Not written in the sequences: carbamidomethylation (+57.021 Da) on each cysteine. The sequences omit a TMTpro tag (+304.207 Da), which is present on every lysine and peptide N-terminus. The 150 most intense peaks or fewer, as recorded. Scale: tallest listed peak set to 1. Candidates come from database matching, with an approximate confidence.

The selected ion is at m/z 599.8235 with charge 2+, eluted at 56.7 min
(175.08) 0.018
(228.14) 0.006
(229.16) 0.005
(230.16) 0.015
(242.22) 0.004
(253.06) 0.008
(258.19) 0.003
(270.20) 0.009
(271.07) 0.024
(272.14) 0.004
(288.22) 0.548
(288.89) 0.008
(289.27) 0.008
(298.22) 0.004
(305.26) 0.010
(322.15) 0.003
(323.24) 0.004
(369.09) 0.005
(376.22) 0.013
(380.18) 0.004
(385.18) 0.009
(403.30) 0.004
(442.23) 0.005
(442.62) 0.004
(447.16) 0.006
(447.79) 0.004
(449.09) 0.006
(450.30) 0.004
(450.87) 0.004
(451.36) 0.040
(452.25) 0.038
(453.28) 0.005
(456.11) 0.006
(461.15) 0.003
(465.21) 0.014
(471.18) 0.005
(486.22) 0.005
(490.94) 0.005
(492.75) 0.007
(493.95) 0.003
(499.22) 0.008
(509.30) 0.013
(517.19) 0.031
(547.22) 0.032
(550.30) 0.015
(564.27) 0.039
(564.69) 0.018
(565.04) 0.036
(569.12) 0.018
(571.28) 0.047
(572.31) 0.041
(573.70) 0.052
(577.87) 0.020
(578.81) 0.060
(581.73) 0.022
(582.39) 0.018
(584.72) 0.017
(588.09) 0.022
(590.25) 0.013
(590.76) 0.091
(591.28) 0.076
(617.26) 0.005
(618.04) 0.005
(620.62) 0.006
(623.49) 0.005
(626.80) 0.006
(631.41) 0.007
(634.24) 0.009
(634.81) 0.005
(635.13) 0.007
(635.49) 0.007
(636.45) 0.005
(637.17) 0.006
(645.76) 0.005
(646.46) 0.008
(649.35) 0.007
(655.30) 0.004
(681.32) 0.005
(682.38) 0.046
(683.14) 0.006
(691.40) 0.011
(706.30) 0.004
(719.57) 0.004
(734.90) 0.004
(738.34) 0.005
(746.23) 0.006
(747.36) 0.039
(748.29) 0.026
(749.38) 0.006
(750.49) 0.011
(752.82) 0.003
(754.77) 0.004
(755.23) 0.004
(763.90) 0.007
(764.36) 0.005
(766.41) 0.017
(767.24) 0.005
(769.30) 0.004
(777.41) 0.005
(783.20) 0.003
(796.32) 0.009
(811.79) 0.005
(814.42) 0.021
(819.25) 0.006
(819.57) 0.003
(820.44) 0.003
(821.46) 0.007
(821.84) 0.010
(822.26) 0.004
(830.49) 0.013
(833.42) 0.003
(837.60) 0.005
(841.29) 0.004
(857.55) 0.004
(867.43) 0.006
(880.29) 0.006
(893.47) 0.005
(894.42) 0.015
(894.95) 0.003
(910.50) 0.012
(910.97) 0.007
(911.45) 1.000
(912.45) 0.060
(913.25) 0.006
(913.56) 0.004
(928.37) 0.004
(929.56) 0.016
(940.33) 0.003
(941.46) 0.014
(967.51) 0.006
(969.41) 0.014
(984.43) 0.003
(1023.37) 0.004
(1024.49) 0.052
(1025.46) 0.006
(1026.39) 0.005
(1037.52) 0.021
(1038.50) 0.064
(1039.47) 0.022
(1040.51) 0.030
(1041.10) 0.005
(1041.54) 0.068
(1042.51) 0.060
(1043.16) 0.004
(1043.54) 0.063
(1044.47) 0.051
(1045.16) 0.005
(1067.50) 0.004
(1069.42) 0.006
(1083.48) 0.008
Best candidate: FTENDLR
Reliability: 95%
Mass error: +0.8 ppm; Bond coverage: 4 of 6; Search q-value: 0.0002; Protein match: Uncharacterized protein (KY5_3055c, A0A291Q9C2); Protein positions: 100-106
Ions assigned:
mz,ion
288.22,y2
517.19,y4
747.36,y6
452.25,b1
682.38,b3
911.45,b5
1024.49,b6
271.07,y2-NH3
590.76,precursor-H2O++
453.28,b1 isotope
912.45,b5 isotope
1025.46,b6 isotope

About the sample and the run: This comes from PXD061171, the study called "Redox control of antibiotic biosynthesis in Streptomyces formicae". Species of origin: Streptomyces formicae. Sample conditions: material: whole-cell biomass; medium: SFM agar; time: 5 days growth. Digestion was done with trypsin. Instrument used: Orbitrap Eclipse. Fragmentation used: CID. Expect fragment mass errors of up to 0.5 m/z.